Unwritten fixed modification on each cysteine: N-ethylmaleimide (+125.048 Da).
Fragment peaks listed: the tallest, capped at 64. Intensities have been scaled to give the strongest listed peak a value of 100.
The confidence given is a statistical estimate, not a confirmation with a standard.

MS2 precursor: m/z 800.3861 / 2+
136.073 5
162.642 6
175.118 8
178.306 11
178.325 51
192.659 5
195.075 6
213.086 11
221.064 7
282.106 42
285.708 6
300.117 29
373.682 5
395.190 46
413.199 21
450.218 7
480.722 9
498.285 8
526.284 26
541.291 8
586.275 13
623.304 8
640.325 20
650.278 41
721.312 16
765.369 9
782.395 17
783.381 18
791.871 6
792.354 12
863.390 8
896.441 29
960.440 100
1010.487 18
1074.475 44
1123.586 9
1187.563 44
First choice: DPSIINPAAAPM[Oxidation]SN[Deamidated]GK
Certainty: likely
Measured neutral mass: 1598.758 Da
Assigned peaks: 650.278 = y6+ | 721.312 = y7+ | 792.354 = y8+ | 863.390 = y9+ | 960.440 = y10+ | 480.722 = y10++ | 1074.475 = y11+ | 1187.563 = y12+ | 213.086 = b2+ | 300.117 = b3+ | 413.199 = b4+ | 526.284 = b5+ | 640.325 = b6+ | 586.275 = y6-CH4SO+ | 896.441 = y10-CH4SO+ | 1010.487 = y11-CH4SO+ | 195.075 = b2-H2O+ | 282.106 = b3-H2O+ | 395.190 = b4-H2O+ | 623.304 = b6-NH3+ | 791.871 = parent-NH3++

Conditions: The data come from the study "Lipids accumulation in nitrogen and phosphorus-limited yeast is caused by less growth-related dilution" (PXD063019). Species listed for the study: Yarrowia lipolytica and Rhodotorula toruloides. The peptides come from proteins digested with trypsin. The data were collected using HCD fragmentation.